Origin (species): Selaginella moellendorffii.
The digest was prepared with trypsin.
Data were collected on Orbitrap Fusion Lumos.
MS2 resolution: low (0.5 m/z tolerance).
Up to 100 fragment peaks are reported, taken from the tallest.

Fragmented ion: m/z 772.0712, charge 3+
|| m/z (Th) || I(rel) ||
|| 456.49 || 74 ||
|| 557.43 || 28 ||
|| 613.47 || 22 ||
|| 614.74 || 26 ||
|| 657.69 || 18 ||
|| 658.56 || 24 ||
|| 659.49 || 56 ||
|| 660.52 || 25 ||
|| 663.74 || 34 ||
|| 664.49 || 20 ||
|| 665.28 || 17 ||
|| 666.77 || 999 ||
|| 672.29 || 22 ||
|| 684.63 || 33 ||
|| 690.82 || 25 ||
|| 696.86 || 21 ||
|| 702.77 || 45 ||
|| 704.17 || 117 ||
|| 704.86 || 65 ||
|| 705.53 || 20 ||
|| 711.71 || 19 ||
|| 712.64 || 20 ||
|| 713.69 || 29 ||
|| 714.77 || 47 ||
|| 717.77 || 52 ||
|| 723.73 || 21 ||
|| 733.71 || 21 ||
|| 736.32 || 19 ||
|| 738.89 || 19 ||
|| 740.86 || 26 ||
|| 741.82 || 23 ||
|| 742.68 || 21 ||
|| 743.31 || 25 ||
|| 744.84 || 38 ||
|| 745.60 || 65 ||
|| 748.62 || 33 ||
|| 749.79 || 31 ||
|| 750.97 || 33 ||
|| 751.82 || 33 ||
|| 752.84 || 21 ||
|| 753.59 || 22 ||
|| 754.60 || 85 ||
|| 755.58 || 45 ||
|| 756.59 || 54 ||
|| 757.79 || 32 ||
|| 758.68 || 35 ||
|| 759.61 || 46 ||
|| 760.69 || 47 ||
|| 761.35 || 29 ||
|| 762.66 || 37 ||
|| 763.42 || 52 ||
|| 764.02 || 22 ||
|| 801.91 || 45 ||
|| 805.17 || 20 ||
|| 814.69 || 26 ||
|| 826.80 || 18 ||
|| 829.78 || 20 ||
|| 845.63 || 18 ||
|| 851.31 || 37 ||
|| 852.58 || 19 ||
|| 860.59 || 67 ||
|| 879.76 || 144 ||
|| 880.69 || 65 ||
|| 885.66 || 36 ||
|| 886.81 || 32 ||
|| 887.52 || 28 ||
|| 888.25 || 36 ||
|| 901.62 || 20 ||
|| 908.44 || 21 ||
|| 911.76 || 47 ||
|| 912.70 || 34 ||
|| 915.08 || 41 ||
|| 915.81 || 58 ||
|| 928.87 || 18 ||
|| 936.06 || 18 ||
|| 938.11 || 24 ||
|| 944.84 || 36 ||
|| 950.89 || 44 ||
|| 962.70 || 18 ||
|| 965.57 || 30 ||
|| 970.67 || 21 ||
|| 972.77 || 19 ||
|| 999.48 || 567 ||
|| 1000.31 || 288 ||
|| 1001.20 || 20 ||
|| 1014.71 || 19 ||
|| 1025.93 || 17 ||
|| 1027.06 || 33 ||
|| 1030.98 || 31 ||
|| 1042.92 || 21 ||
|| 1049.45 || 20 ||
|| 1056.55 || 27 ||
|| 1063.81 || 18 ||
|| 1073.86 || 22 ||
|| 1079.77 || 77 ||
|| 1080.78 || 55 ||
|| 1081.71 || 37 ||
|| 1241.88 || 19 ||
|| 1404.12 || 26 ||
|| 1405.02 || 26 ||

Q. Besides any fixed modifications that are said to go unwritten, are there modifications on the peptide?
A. No, nothing to report.

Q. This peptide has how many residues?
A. Its length is 22 residues.

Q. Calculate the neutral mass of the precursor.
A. A neutral mass of 2313.192 Da follows from (m/z − 1.00728) × 3.

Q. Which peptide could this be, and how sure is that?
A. GFLPAAGVLYHYNPPPASSTVR
Posterior probability: 99%

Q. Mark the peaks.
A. 666.77: y19^3, 999.48: y19^2, 879.76: y16^2, 704.17: y20^3, 557.43: b6

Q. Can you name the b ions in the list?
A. b6.